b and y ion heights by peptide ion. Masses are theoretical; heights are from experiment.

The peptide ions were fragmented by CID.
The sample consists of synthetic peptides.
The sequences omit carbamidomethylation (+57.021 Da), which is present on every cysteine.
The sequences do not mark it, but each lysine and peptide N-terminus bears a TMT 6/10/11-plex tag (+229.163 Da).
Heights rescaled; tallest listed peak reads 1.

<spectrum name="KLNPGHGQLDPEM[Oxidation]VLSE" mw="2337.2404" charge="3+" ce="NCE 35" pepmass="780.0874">
<Mz>407.781 553.348 587.428 645.888 702.430 759.943 814.555 820.376 872.991 935.403 946.509 996.043 1052.585</Mz>
<i>0.04 0.04 0.02 0.09 0.96 1.00 0.02 0.19 0.13 0.02 0.15 0.36 0.19</i>
<assignment>"b3++" "b6++" "b1" "b8++" "b9++" "b10++" "b3" "y7" "b12++" "y8" "b13++" "b14++" "b15++"</assignment>
</spectrum>

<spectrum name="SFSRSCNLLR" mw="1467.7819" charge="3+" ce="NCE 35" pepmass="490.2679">
<Mz>175.119 288.203 317.202 338.184 354.206 381.700 397.722 401.287 459.751 464.271 477.737 503.267 515.330 534.758 551.303 576.801 591.300 647.842 675.361 762.393 1181.594</Mz>
<i>0.18 0.07 0.03 0.01 0.09 0.02 0.02 0.08 0.14 0.15 0.07 0.02 0.15 0.53 0.08 0.41 0.90 1.00 0.08 0.15 0.01</i>
<assignment>"y1" "y2" "b1" "y5++" "b4++" "y6++" "b5++" "y3" "y7++" "b2" "b6++" "y8++" "y4" "b7++" "b3" "y9++" "b8++" "b9++" "y5" "y6" "b8"</assignment>
</spectrum>

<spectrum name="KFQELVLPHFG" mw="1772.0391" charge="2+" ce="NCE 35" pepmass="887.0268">
<Mz>360.167 457.219 552.845 570.303 587.428 593.816 602.379 658.921 669.372 707.447 734.497 775.977 782.456 849.511 862.555 991.598 1104.682 1186.625 1203.750 1316.834</Mz>
<i>0.07 0.27 0.13 0.07 0.04 0.02 0.34 0.61 0.02 0.08 0.02 0.28 0.02 0.25 0.03 0.08 0.11 0.01 0.40 1.00</i>
<assignment>"y3" "y4" "b5++" "y5" "b1" "y10++" "b6++" "b7++" "y6" "b8++" "b2" "b9++" "y7" "b10++" "b3" "b4" "b5" "y10" "b6" "b7"</assignment>
</spectrum>

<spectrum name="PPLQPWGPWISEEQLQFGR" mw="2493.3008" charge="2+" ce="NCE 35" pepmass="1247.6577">
<Mz>507.267 537.360 620.352 665.418 748.410 762.471 877.453 915.452 948.550 1005.572 1006.495 1084.550 1093.527 1102.625 1206.611 1288.704 1392.691 1401.788 1488.820 1489.743 1546.765 1617.863 1732.844 1746.905 1829.897 1874.964 1957.956 1988.048</Mz>
<i>0.02 0.15 0.02 0.66 0.11 0.03 0.13 0.01 0.16 0.17 0.10 0.02 0.23 0.02 0.17 0.06 0.02 0.14 0.03 0.20 0.28 0.08 0.07 0.08 1.00 0.05 0.04 0.03</i>
<assignment>"y4" "b3" "y5" "b4" "y6" "b5" "y7" "y15++" "b6" "b7" "y8" "y18++" "y9" "b8" "y10" "b9" "y11" "b10" "b11" "y12" "y13" "b12" "y14" "b13" "y15" "b14" "y16" "b15"</assignment>
</spectrum>